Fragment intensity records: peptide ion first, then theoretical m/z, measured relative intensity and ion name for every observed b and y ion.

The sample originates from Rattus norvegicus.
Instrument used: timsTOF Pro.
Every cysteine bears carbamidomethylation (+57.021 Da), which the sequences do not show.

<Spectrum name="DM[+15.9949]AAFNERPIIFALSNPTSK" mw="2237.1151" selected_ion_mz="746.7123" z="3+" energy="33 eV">
<peak_mz>263.07 334.11 405.14 432.25 476.20 539.30 546.29 552.21 581.27 633.32 637.81 644.37 711.35 746.40 746.87 786.94 817.44 843.96 917.50 953.02 964.51 988.53 1161.54</peak_mz>
<intensity>41 83 43 54 62 61 56 23 100 65 55 86 63 54 16 52 41 79 41 91 8 63 72</intensity>
<annotation>"b2" "b3" "b4" "y4" "b8 2+" "y10 2+" "y5" "b5" "b10 2+" "y6" "b11 2+" "y12 2+" "b12 2+" "y7" "b13 2+" "y14 2+" "y8" "y15 2+" "y16 2+" "y17 2+" "y9" "y18 2+" "b10"</annotation>
</Spectrum>

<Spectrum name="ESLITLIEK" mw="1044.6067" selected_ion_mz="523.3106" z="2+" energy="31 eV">
<peak_mz>276.16 389.24 502.32 603.37 716.46 829.54</peak_mz>
<intensity>36 46 22 100 34 35</intensity>
<annotation>"y2" "y3" "y4" "y5" "y6" "y7"</annotation>
</Spectrum>

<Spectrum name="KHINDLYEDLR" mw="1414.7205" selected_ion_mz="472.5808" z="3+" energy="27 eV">
<peak_mz>288.20 304.66 403.23 493.29 532.27 608.32 695.34 721.40 884.46</peak_mz>
<intensity>55 100 74 45 38 45 77 40 30</intensity>
<annotation>"y2" "b5 2+" "y3" "b4" "y4" "b5" "y5" "b6" "b7"</annotation>
</Spectrum>

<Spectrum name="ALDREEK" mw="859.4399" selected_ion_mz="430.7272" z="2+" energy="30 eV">
<peak_mz>276.16 300.16 405.20 456.26 561.30 585.30 676.33 714.34 789.41</peak_mz>
<intensity>7 4 4 14 17 26 100 35 44</intensity>
<annotation>"y2" "b3" "y3" "b4" "y4" "b5" "y5" "b6" "y6"</annotation>
</Spectrum>

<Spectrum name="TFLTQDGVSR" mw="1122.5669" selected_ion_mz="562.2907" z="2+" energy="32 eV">
<peak_mz>249.12 361.22 362.21 533.27 661.33 706.34 762.37 763.36 875.46 1022.53</peak_mz>
<intensity>74 37 100 82 40 100 85 53 88 59</intensity>
<annotation>"b2" "y3" "b3" "y5" "y6" "b6" "y7" "b7" "y8" "y9"</annotation>
</Spectrum>

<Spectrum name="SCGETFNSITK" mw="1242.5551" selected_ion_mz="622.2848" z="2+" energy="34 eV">
<peak_mz>361.24 434.13 448.28 535.18 562.32 682.25 709.39 810.44 939.48 996.50</peak_mz>
<intensity>29 47 33 56 100 52 37 38 21 60</intensity>
<annotation>"y3" "b4" "y4" "b5" "y5" "b6" "y6" "y7" "y8" "y9"</annotation>
</Spectrum>

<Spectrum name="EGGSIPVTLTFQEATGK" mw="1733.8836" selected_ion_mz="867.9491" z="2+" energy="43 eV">
<peak_mz>244.09 305.18 331.12 376.22 444.21 505.26 541.26 633.32 640.33 741.38 780.39 854.46 881.44 955.51 994.52 1095.57 1102.58 1194.64 1291.69 1404.77 1531.76</peak_mz>
<intensity>22 59 100 9 39 24 48 29 30 43 30 39 33 22 48 35 13 30 46 11 11</intensity>
<annotation>"b3" "y3" "b4" "y4" "b5" "y5" "b6" "y6" "b7" "b8" "y7" "b9" "y8" "b10" "y9" "y10" "b11" "y11" "y12" "y13" "b15"</annotation>
</Spectrum>

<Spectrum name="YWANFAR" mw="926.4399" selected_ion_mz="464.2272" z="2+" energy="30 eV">
<peak_mz>350.15 393.22 421.19 507.27 578.30 764.38</peak_mz>
<intensity>13 13 6 12 100 45</intensity>
<annotation>"b2" "y3" "b3" "y4" "y5" "y6"</annotation>
</Spectrum>

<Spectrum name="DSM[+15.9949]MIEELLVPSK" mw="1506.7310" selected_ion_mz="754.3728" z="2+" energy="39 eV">
<peak_mz>331.20 430.27 481.14 543.35 594.23 723.27 914.52 1027.60 1078.48</peak_mz>
<intensity>65 45 100 35 57 38 30 87 24</intensity>
<annotation>"y3" "y4" "b4" "y5" "b5" "b6" "y8" "y9" "b9"</annotation>
</Spectrum>